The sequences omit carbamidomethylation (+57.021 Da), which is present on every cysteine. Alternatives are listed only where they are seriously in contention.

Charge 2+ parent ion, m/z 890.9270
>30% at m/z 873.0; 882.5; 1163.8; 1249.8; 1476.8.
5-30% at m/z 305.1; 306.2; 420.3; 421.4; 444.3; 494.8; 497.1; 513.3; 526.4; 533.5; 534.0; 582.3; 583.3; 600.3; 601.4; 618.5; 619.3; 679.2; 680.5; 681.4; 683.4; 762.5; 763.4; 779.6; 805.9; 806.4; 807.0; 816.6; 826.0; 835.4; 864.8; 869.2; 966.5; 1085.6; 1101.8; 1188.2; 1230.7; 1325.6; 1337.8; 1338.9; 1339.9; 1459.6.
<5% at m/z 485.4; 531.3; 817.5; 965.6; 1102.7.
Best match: LGSWSSPTGEVFLDGTK - 0.99
Mods: none | Chemical formula: C80H121N19O27 | Theoretical neutral mass: 1779.8679 Da | Share of listed intensity explained: 46% | Backbone bonds with an ion: 11 of 16 | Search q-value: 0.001 | Residues whose order the peaks leave open: L1-G2, S3-W4, G9-E10, G15-K17
Peak labels:
305.1 → y3
420.3 → y4
421.4 → y4 iso1
444.3 → b4
513.3 → b5-H2O
531.3 → b5
533.5 → y5
534.0 → y10 2+
582.3 → y11 2+
600.3 → b6-H2O
601.4 → b6-H2O iso1
618.5 → b6
680.5 → y6
779.6 → y7
805.9 → y15 2+
816.6 → b8
817.5 → b8 iso1
965.6 → y9
1101.8 → b11
1102.7 → b11 iso1
1163.8 → y11
1230.7 → b12-H2O
1337.8 → y13
1476.8 → b14

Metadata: Organism: Desulfosarcina variabilis str. Montpellier. Cell pellets lysed in urea/thiourea, reduced, alkylated, trypsin digested in solution; nanoLC 240-min gradient, captive spray, amaZon speed ETD ion trap, positive mode, top 20 MS/MS. Sample conditions: strain: 3be13; material: cell pellet. Protein cleavage by trypsin. The instrument in this experiment was Bruker Daltonics amaZon series. Low-resolution MS/MS; allow 0.5 m/z on fragment masses.